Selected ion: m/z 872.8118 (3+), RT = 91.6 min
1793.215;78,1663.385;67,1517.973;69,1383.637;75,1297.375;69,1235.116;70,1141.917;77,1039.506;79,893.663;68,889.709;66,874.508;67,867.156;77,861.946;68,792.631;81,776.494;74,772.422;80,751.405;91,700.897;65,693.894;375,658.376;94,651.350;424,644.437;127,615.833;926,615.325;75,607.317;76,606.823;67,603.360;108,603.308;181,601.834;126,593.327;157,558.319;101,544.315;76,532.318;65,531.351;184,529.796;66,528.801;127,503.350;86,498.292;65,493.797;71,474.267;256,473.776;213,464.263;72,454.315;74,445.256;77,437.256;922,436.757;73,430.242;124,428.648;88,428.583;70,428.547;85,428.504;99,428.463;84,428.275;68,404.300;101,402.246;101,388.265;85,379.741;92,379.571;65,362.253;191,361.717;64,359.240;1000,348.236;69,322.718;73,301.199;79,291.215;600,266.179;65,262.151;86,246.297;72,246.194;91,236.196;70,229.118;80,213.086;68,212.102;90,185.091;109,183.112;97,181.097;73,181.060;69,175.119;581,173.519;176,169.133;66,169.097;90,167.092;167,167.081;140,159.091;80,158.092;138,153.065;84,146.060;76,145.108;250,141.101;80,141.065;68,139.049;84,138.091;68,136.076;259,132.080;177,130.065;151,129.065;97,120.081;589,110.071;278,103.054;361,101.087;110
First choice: [+144.1021]-NK[+144.1021]LNDLEDALQQAK[+144.1021]EDLAR
How sure: 99%
Elemental formula: C103[13C]9H190N31[15N]3O37
Intensity explained: 47%
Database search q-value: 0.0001
Source protein: Keratin, type II cytoskeletal 1 (KRT1, P04264)
Protein positions: 442-460
Protein's organism: Homo sapiens
Order taken from the database: N1-K2, A13-K14, L17-A18
Marked peaks:
- y1, 175.119
- y3, 359.240
- y4, 474.267
- y5, 603.308
- y7²⁺, 473.776
- y9²⁺, 601.834
- y10²⁺, 658.376
- y11²⁺, 693.894
- y12²⁺, 751.405
- b2, 531.351
- b2²⁺, 266.179
- b3, 644.437
- b3²⁺, 322.718
- b4²⁺, 379.741
- b5²⁺, 437.256
- b6²⁺, 493.797
- b7²⁺, 558.319
- b8²⁺, 615.833
- b9²⁺, 651.350
- y1-NH3, 158.092
- y8-H2O²⁺, 528.801
- y9-NH3²⁺, 593.327
- b8-H2O²⁺, 606.823
- b8-NH3²⁺, 607.317
- a2, 503.350
- internal DL, 229.118
- internal K[+144.1021]E, 402.246
- tag ion, 145.108

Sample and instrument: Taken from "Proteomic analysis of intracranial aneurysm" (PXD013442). Organism(s): Homo sapiens. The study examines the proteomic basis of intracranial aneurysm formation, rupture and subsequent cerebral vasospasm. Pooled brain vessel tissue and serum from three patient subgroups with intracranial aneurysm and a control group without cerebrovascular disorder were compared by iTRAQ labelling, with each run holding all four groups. The sample: material: brain vessel tissue; groups in itraq mix: control and three intracranial aneurysm subgroups (pooled). Digestion of the proteins employed trypsin. Mass spectrometer: LTQ Orbitrap. Fragmentation method: HCD.